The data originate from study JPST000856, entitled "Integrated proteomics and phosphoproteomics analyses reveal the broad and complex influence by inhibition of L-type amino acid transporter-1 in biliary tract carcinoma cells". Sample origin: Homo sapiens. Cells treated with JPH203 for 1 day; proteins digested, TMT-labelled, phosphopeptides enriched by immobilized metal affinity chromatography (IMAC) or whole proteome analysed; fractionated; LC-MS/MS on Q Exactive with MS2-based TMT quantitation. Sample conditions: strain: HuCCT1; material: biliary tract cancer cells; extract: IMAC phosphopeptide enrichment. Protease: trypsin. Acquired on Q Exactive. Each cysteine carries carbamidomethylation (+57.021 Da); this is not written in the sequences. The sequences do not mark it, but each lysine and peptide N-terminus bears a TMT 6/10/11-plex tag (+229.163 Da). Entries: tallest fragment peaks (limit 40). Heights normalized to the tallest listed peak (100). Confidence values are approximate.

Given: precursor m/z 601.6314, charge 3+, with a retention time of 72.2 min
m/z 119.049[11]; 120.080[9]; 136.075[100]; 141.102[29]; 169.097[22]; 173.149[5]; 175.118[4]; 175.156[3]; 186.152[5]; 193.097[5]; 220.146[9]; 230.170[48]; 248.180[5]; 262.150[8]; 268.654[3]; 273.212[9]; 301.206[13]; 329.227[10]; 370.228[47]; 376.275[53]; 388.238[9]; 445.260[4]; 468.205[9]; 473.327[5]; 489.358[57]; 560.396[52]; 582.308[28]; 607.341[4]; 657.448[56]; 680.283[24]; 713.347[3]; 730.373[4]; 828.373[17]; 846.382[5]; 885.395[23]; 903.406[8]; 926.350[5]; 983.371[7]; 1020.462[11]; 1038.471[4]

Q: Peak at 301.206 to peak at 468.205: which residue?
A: Gap of 166.999 observed, consistent with residue mass 166.998 for serine (S) with phosphorylation.

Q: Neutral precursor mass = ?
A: M = (m/z − 1.00728) × 3 = 1801.872 Da.

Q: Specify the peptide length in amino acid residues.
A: 12 amino acid residues.

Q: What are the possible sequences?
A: AS[+79.9663]PDMDGYPALK
Estimated probability: 99%

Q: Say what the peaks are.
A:
- 136.075: imm(Y)
- 489.358: y2
- 657.448: y4
- 376.275: y1
- 560.396: y3
- 230.170: intact tag
- 370.228: b2-H3PO4
- 141.102: PA-CO internal
- 582.308: b4-H3PO4
- 680.283: b4
- 885.395: b7-H3PO4
- 169.097: PA internal
- 828.373: b6-H3PO4
- 301.206: b1
- 329.227: y4(2+)
- 273.212: a1
- 468.205: b2
- 983.371: b7
- 926.350: b6
- 713.347: b5-H3PO4

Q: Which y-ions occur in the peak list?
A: y1, y2, y3 and y4.